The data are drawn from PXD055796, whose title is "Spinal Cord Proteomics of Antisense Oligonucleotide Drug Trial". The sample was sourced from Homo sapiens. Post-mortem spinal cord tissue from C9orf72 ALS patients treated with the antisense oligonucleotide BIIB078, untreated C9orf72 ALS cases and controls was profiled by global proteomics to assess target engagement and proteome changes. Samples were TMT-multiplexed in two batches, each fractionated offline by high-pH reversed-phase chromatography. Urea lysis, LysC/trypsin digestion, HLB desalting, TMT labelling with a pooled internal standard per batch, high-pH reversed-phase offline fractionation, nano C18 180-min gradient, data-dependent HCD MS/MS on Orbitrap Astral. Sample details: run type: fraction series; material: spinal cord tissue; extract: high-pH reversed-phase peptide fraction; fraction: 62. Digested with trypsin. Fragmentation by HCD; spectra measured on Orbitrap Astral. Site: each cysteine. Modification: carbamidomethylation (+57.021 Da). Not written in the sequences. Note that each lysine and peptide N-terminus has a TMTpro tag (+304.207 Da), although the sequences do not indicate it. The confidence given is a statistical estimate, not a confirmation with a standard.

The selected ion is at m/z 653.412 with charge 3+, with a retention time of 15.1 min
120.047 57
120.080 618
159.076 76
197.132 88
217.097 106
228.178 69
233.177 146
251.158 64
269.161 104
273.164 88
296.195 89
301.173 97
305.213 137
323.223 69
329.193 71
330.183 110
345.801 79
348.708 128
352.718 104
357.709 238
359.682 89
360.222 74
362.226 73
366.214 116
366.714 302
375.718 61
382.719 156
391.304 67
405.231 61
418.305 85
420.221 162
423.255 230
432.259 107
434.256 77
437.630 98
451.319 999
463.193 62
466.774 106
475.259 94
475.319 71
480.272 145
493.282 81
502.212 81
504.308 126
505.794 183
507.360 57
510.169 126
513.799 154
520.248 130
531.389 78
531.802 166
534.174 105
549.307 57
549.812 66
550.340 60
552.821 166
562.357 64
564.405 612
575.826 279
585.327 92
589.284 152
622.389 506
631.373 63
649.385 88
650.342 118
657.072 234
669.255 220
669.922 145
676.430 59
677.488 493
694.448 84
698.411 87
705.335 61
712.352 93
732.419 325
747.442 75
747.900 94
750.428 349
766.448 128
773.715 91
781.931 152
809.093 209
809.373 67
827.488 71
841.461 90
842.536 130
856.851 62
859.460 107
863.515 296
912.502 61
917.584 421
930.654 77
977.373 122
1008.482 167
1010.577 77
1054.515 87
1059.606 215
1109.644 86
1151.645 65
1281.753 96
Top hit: IGSSTLFSALLIK
Reliability: 0.99
PTMs: only the fixed ones
Bonds covered: 10 of 12
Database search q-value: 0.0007
Protein: X-ray repair cross-complementing protein 6 (XRCC6, P12956)
Position in protein: 376-388
Protein's organism: Homo sapiens
Neutral mass: 1957.214 Da
Termini: one end was not made by the enzyme
Peaks accounted for: 451.319 [y1+], 564.405 [y2+], 677.488 [y3+], 418.305 [b1+], 475.319 [b2+], 562.357 [b3+], 649.385 [b4+], 750.428 [b5+], 863.515 [b6+], 1010.577 [b7+], 1281.753 [b10+], 631.373 [b4-H2O+], 732.419 [b5-H2O+], 120.080 [Imm-F], 305.213 [intact tag]